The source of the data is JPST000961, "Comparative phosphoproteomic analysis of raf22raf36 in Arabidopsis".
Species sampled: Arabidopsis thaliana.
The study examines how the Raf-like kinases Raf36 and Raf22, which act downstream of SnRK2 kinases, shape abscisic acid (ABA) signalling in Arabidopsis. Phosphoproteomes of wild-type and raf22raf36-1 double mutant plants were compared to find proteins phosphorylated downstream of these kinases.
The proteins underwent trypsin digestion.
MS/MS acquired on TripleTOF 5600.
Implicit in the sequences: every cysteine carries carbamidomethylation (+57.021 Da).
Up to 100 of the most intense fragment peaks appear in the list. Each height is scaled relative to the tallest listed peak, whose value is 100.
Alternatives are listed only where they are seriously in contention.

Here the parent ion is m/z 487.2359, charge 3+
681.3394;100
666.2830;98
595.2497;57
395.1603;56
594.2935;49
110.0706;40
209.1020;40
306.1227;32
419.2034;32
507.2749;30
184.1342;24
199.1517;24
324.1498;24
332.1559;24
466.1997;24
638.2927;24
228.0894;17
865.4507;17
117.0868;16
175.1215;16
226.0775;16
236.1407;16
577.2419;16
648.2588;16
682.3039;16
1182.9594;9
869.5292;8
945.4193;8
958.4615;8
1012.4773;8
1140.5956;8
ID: HADAAEALSSANFR
Conf.: 0.99
Precursor error: +0.5 ppm; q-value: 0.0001; Observed mass: 1458.686 Da; Order taken from the database: H1-A2, D3-A4, A11-F13
Fragment annotation: 110.0706: H immonium, 175.1215: y1, 209.1020: b2, 306.1227: b3-H2O, 332.1559: y6-H2O++, 395.1603: b4, 419.2034: y3-NH3, 466.1997: b5, 507.2749: y4, 577.2419: b6-H2O, 594.2935: y5, 595.2497: b6, 638.2927: a7, 648.2588: b7-H2O, 666.2830: b7, 681.3394: y6, 865.4507: y8